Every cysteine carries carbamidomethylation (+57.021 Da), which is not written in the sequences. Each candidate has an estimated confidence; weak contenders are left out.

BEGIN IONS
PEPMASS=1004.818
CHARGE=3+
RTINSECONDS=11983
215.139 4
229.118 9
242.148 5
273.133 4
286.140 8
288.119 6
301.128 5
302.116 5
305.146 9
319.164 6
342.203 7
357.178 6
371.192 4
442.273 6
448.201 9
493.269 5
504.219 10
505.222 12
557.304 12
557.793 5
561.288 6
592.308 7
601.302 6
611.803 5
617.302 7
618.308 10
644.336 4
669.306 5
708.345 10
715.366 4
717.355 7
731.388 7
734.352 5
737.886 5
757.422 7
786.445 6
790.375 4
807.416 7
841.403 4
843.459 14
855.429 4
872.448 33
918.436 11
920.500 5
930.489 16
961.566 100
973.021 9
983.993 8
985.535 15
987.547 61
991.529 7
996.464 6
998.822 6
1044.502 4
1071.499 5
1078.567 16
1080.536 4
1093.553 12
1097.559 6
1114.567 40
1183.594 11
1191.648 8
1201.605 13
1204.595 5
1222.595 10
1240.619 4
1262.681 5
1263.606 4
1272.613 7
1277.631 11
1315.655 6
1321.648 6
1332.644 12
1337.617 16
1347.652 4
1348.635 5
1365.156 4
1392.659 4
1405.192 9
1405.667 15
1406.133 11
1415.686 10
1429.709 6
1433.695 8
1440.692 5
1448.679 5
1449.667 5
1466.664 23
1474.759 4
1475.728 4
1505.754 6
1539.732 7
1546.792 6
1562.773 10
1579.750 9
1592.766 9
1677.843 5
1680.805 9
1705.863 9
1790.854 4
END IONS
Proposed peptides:
1. RSVVDSLDIESMTIEDEYSGPKLEDGK | very strong, 99%
Mods: none
Chemical formula: C127H206N32O50S
Calculated monoisotopic mass: 3011.4281 Da
Explained intensity: 44%
Bonds covered: 20 of 26
Organism: Homo sapiens
Observed mass: 3011.432 Da
Matched peaks: y3 319.164, y4 448.201, y5 561.288, y7 786.445, y8 843.459, y9 930.489, y10 1093.553, y11 1222.595, y11^2+ 611.803, y12 1337.617, y12^2+ 669.306, y13 1466.664, y14 1579.750, y14^2+ 790.375, y15 1680.805, b4 442.273, b5 557.304, b6 644.336, b7 757.422, b8 872.448, b9 985.535, b9^2+ 493.269, b10 1114.567, b10^2+ 557.793, b11 1201.605, b11^2+ 601.302, b12 1332.644, b13 1433.695, b13^2+ 717.355, b14 1546.792, b16 1790.854, b24^2+ 1347.652, y11-H2O 1204.595, b8-NH3 855.429, b10-NH3 1097.559, b11-H2O 1183.594, b11-H2O^2+ 592.308, b13-H2O 1415.686, b13-H2O^2+ 708.345, precursor-H2O^3+ 998.822, TI internal 215.139, LD internal 229.118, LDI internal 342.203

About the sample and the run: Material from Homo sapiens was analysed. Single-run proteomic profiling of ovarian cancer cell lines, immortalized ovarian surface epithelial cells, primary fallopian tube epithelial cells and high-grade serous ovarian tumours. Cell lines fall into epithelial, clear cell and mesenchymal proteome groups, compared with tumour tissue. The proteins had been digested by trypsin. Fragmented using HCD.